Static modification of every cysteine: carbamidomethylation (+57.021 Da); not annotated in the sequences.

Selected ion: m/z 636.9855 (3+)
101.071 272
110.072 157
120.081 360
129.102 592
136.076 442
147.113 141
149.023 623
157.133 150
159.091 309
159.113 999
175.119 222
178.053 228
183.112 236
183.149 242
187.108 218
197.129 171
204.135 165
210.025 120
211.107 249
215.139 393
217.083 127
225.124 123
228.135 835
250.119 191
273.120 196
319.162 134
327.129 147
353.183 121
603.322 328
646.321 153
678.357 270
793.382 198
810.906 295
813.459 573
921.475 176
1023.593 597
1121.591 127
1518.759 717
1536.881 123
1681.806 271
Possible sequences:
  LNYPDNASLKDGEFVAR | 0.90
Molecular formula: C84H129N23O28
Bonds covered: 7 of 16
Neutral mass: 1907.935 Da
Residues whose order the peaks leave open: L1-N2, P4-A7, S8-L9, G12-A16
Fragment ions: y1 (175.119) | y6 (678.357) | y7 (793.382) | y8 (921.475) | y10 (1121.591) | y14 (1518.759) | y15 (1681.806) | b2 (228.135) | y5-H2O (603.322) | b2-NH3 (211.107) | NAS internal (273.120) | PDN internal (327.129) | immonium F (120.081) | immonium Y (136.076)

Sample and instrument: Digestion: trypsin. For these measurements the instrument was Orbitrap Fusion. The peak lists were processed by MaxQuant, which moves fragments of known charge to their 1+ m/z.